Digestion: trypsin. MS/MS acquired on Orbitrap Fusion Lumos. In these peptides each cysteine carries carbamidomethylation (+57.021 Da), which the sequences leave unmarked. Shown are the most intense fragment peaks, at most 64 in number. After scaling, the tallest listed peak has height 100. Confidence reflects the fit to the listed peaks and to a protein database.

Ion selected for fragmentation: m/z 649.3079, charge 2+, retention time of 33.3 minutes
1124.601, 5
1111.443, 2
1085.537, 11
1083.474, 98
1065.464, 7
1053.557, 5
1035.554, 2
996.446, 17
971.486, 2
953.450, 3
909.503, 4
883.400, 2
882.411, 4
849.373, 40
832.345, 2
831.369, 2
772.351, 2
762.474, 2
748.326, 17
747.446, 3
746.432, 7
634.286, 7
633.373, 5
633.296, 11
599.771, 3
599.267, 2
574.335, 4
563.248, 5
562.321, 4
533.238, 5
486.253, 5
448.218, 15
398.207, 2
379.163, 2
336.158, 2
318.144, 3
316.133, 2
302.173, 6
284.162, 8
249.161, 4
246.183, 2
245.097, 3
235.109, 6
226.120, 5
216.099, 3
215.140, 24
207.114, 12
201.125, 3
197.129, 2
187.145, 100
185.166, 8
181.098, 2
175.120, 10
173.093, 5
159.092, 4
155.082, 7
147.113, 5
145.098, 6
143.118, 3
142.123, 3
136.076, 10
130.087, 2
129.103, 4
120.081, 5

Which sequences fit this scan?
{"TISFTNADGSER": "99%"}

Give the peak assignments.
120.081 Imm-F, 175.120 y1, 187.145 a2, 197.129 b2-H2O, 201.125 internal IS, 207.114 internal SF-CO, 215.140 b2, 216.099 internal TN, 235.109 internal SF, 284.162 b3-H2O, 302.173 b3, 336.158 internal SFT, 448.218 y4, 533.238 y10-H2O 2+, 563.248 y5, 634.286 y6, 748.326 y7, 831.369 y8-H2O, 832.345 y8-NH3, 849.373 y8, 996.446 y9, 1065.464 y10-H2O, 1083.474 y10

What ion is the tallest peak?
m/z 187.145 corresponds to a2, i.e. the first 2 residues (TI), charge 1+, minus CO.

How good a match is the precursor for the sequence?
The calculated m/z is 649.3046, so the error is +5.1 ppm.

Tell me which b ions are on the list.
b2 and b3.

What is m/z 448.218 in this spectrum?
That peak, m/z 448.218, is y4: the last 4 residues (GSER), charge 1+.